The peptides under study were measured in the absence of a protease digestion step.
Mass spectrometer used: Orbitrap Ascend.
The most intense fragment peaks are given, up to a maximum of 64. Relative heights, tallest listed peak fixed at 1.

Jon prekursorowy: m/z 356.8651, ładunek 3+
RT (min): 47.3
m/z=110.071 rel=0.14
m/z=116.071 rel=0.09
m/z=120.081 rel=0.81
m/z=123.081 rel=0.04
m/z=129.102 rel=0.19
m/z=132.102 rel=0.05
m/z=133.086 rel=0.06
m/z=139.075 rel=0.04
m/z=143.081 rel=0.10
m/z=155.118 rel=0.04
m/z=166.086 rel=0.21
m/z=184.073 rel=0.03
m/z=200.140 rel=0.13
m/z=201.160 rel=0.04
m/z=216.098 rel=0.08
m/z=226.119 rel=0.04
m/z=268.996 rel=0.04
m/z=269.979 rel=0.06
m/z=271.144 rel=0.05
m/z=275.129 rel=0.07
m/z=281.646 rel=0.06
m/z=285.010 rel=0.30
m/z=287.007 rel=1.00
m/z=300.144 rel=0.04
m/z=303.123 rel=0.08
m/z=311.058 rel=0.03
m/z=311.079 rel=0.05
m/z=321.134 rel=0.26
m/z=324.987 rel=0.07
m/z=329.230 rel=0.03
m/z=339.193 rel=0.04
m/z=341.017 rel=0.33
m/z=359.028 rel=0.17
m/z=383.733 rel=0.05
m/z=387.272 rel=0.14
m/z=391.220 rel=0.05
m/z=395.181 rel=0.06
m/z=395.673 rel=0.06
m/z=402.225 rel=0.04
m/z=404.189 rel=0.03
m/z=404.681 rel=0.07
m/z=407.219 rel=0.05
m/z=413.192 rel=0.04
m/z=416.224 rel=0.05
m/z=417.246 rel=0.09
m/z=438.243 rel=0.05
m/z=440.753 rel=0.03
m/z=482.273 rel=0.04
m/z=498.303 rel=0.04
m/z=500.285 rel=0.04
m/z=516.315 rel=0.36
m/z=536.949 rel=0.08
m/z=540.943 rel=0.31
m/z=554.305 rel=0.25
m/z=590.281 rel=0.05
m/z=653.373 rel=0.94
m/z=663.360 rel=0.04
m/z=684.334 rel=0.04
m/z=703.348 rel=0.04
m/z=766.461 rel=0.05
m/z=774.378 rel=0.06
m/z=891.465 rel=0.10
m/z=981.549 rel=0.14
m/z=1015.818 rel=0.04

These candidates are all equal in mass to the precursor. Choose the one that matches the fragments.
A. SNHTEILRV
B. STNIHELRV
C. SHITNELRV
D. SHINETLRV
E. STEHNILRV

Option: B; peptide: STNIHELRV.

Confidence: confident
Peaks accounted for: Imm-H at 110.071 | y6^2+ at 383.733 | y3 at 387.272 | y7^2+ at 440.753 | y8-H2O^2+ at 482.273 | y4-H2O at 498.303 | y4 at 516.315 | y5 at 653.373 | y6 at 766.461 | y8 at 981.549